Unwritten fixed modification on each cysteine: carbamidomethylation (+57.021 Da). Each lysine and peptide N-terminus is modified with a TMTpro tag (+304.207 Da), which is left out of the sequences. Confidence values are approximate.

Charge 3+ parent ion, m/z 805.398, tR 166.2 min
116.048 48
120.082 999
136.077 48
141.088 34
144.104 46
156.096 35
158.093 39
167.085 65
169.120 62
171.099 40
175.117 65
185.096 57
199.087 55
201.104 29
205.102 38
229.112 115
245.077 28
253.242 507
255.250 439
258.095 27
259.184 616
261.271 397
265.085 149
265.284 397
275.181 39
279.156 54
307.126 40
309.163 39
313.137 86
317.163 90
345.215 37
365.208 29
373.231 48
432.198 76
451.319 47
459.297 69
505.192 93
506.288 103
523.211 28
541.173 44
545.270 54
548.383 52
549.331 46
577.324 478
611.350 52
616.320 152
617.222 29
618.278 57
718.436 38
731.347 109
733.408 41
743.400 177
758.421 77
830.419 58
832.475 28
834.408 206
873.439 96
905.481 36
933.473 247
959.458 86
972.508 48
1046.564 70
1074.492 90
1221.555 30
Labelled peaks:
imm(F) 120.082
b3 577.324
b6 933.473
b5 834.408
y5 616.320
y6 731.347
b2 506.288
y9 1074.492
y8 959.458
y3 432.198
b7 1046.564
y1 175.117
y7 830.419
a3 549.331
y1-NH3 158.093
a6 905.481
y10 1221.555
Hits: {"NSAPCVIFFDEVDALCPR": 0.99}
Elemental formula: C100[13C]7H165N25[15N]2O32S2 | Monoisotopic mass: 2413.1731 Da | Matched intensity: 38% | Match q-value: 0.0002 | Neutral mass: 2413.172 Da | Order not fixed by the main ion series: N1-S2, P4-C5, A14-L15, C16-P17

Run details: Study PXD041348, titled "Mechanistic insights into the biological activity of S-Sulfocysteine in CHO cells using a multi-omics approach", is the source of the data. organism=Cricetulus griseus. Sample conditions: run type: fraction series; strain: CHO-K1 GS; material: cells; extract: tryptic peptides, high pH reversed-phase fraction; fraction: fraction 3. Protein cleavage by trypsin. The experiment used timsTOF Pro as its mass spectrometer.